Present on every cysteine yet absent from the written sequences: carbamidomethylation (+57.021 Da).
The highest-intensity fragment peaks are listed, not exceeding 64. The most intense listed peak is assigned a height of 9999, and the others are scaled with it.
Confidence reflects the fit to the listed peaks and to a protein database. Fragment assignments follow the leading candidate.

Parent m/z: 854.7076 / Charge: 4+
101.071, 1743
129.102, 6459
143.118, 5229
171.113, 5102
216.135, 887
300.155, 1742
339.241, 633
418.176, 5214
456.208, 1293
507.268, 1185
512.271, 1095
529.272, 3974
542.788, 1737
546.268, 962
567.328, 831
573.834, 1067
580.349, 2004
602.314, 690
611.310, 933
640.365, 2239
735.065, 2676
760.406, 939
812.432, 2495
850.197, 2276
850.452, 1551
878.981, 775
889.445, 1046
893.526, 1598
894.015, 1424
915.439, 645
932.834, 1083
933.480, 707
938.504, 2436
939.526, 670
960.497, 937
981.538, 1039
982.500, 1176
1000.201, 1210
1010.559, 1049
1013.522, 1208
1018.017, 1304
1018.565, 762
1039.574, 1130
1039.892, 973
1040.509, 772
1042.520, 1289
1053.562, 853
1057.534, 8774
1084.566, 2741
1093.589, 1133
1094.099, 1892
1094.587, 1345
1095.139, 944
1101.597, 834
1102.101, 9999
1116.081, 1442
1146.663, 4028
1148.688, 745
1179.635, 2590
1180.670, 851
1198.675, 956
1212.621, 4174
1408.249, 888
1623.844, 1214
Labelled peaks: y4 (418.176) | y5 +K (546.268) | y7 +TL (760.406) | y8 +E (889.445) | y9 +A (960.497) | y10 +P (1057.534) | y10++ (529.272) | y16 (1623.844) | y16++ (812.432) | y19++ +PLK (981.538) | y21++ +SG (1053.562) | y22++ +P (1102.101) | y22+++ (735.065) | y28+++ (938.504) | b2 +AV (171.113) | b3 +E (300.155) | b6 +SSK (602.314) | b10 (1013.522) | b10++ (507.268) | b11 +A (1084.566) | b11++ (542.788) | b12 +Q (1212.621) | b24++ (1179.635) | y10-NH3 (1040.509) | y22-NH3++ (1093.589) | b5-H2O (456.208) | a2 (143.118) | parent-NH3++++ (850.197) | int SK (216.135) | int KPL (339.241) | int PAETL (512.271) | int PVGNAK (567.328) | int PSGPLK (580.349) | int PLSNAQ (611.310) | int PAETLK (640.365) | imm(Q) (101.071) | parent-NH3++++ 13C (850.452) | y22-NH3++ 13C (1094.099)
Suggested sequence: AVESSKPLSNAQPSGPLKPVGNAKPAETLKPMGN isolated at M+1
Confidence: 90%
Mods: none; Explained intensity: 71%; Backbone bonds with an ion: 15 of 33; Order not fixed by the main ion series: A1-V2, S4-K6, P7-N10, S14-G15, P16-K18, P19-K24, T28-L29, P31-N34

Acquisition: The sample was prepared from Homo sapiens. The fragments were produced by HCD.